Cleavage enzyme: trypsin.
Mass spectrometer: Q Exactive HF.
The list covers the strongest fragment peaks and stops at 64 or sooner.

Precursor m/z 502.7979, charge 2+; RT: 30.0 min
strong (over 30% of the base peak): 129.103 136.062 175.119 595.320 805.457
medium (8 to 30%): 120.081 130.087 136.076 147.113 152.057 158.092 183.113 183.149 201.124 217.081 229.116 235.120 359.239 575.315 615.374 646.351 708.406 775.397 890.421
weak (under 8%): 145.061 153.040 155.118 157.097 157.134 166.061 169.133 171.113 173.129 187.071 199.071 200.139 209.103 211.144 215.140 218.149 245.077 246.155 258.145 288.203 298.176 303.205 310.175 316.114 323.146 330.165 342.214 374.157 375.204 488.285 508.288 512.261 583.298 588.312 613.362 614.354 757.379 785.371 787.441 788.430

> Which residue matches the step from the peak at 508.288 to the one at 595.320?
With a residue mass of 87.032, serine (S) matches the gap of 87.032.

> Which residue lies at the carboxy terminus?
R (arginine).

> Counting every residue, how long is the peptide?
Its length is 9 residues.

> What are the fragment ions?
175.119 (y1 +R), 508.288 (y4 +SFV), 595.320 (y5 +S), 708.406 (y6 +L), 805.457 (y7 +P), 200.139 (b2 +AK), 158.092 (y1-NH3), 787.441 (y7-H2O), 788.430 (y7-NH3), 183.113 (b2-NH3), 298.176 (int. PLS), 120.081 (immonium F)

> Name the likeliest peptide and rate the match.
AKPLSSFVR (prob. 0.99)

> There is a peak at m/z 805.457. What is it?
For m/z 805.457, the assignment is y7: the last 7 residues (PLSSFVR), charge 1+.

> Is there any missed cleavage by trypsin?
No, none.

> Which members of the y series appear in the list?
y1, y4, y5, y6 and y7.

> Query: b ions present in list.
b2.